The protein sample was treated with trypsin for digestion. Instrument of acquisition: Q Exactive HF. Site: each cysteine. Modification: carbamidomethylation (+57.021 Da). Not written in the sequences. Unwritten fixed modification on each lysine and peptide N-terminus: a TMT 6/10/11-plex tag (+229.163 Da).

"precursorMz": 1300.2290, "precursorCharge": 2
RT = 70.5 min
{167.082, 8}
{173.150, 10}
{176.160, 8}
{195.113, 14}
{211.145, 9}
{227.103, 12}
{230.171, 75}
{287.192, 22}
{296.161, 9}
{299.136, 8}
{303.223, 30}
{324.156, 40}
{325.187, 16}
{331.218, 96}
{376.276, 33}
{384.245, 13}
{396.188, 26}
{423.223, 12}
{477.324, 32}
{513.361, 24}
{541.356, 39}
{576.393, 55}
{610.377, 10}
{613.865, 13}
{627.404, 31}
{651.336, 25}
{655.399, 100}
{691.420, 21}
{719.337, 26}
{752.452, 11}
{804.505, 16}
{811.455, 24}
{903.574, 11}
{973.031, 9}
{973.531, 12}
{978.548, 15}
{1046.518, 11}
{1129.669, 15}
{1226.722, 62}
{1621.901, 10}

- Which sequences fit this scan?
  TPLNPPEPPSNPPEVLDVTK
Probability: 0.99

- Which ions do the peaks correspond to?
  195.11 -> PP internal, 211.15 -> PL internal, 227.10 -> PE internal, 230.17 -> whole tag, 299.14 -> PSN internal, 303.22 -> a1, 324.16 -> PPE internal, 325.19 -> PLN internal, 331.22 -> b1, 376.28 -> y1, 396.19 -> PPSN internal, 423.22 -> PPEV internal, 477.32 -> y2, 513.36 -> a3, 541.36 -> b3, 576.39 -> y3, 627.40 -> a4, 651.34 -> PPEVLD internal, 655.40 -> b4, 691.42 -> y4, 752.45 -> b5, 804.51 -> y5, 811.46 -> y13++, 903.57 -> y6, 973.03 -> y16++, 973.53 -> y16++ 13C, 978.55 -> b7, 1129.67 -> y8, 1226.72 -> y9, 1621.90 -> y13

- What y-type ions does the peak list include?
  y1, y2, y3, y4, y5, y6, y8, y9, y13 and y16.

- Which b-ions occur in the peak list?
  b1, b3, b4, b5 and b7.

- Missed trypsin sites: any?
  There are none.

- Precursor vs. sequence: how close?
  Against the calculated m/z of 1300.2228, the error is +4.8 ppm.